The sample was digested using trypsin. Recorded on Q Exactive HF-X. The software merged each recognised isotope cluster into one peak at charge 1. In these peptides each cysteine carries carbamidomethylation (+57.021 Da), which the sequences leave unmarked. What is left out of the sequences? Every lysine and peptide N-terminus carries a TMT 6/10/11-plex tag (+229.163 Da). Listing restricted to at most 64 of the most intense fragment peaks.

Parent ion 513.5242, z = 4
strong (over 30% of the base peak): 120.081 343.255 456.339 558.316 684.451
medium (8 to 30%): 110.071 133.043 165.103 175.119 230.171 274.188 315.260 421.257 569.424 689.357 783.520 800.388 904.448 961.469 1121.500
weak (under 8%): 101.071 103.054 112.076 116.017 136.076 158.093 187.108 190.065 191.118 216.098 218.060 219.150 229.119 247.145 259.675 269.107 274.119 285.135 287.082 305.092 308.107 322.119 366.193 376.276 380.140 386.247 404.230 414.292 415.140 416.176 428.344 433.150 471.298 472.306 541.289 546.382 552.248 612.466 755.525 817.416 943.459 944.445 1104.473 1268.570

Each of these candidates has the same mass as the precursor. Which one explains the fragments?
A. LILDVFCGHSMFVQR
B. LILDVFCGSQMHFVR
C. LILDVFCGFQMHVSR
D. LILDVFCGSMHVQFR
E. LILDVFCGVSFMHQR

It's B: LILDVFCGSQMHFVR.

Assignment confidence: secure
Annotation:
- 101.071: imm. Q
- 110.071: imm. H
- 120.081: imm. F
- 133.043: imm. C(cam)
- 158.093: y1-NH3
- 175.119: y1
- 190.065: internal CG-CO
- 216.098: internal SQ
- 218.060: internal CG
- 219.150: internal VF-CO
- 229.119: internal LD
- 230.171: whole tag
- 247.145: internal VF
- 269.107: internal MH
- 274.188: y2
- 285.135: internal HF
- 287.082: internal CGS-H2O
- 305.092: internal CGS
- 308.107: internal FC
- 315.260: a1
- 343.255: b1
- 404.230: y3-NH3
- 416.176: internal MHF
- 421.257: y3
- 428.344: a2
- 433.150: internal CGSQ
- 456.339: b2
- 541.289: y4-NH3
- 552.248: y9-H2O++
- 558.316: y4
- 569.424: b3
- 684.451: b4
- 689.357: y5
- 755.525: a5
- 783.520: b5
- 800.388: y6-NH3
- 817.416: y6
- 904.448: y7
- 943.459: y8-H2O
- 944.445: y8-NH3
- 961.469: y8
- 1104.473: y9-NH3
- 1121.500: y9
- 1268.570: y10